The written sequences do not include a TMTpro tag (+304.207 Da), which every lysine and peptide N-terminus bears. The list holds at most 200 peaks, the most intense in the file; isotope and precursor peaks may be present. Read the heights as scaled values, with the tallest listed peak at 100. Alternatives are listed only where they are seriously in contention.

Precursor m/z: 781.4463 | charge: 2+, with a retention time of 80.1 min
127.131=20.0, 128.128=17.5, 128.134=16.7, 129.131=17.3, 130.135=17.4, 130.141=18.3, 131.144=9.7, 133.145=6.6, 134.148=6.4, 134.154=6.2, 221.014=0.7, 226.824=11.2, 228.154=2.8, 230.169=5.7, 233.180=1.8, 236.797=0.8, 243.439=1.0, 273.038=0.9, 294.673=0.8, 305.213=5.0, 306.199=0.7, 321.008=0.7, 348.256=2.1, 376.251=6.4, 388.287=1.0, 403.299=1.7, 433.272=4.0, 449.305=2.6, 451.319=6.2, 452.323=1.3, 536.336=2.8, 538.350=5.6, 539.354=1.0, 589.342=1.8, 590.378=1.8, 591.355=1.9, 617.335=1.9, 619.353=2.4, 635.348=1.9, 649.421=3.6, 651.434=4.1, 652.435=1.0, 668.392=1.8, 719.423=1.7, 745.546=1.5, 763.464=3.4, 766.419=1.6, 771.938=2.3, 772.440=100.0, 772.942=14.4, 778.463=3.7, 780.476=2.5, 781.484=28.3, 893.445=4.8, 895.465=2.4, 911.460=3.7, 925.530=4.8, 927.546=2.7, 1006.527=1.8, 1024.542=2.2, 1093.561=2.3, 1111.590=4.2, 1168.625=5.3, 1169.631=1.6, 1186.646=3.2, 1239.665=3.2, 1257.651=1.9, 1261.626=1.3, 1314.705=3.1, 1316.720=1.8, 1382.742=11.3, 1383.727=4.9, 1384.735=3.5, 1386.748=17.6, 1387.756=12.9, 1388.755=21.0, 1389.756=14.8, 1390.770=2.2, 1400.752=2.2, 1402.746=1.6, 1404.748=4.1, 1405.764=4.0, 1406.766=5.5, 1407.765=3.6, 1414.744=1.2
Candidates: {"AGW[Oxidation]FELSK": "60%"}
Precursor neutral mass: 1560.878 Da
Annotated peaks: 451.319 [y1 +K], 538.350 [y2 +S], 651.434 [y3 +L], 927.546 [y5 +FE], 1186.646 [y7 +GW[Oxidation]], 376.251 [b1 +A], 433.272 [b2 +G], 635.348 [b3 +W[Oxidation]], 911.460 [b5 +FE], 1024.542 [b6 +L], 1168.625 [y7-H2O], 617.335 [b3-H2O], 893.445 [b5-H2O], 1006.527 [b6-H2O], 1093.561 [b7-H2O], 348.256 [a1], 772.440 [precursor-H2O++], 305.213 [tag ion], 127.131 [reporter], 128.128 [reporter], 128.134 [reporter], 129.131 [reporter], 130.135 [reporter], 130.141 [reporter], 131.144 [reporter], 133.145 [reporter], 134.148 [reporter], 134.154 [reporter], 452.323 [y1 isotope], 539.354 [y2 isotope], 652.435 [y3 isotope], 772.942 [precursor-H2O++ isotope], 1169.631 [y7-H2O isotope]

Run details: Protease for the digest: trypsin. The instrument used was Orbitrap Fusion Lumos.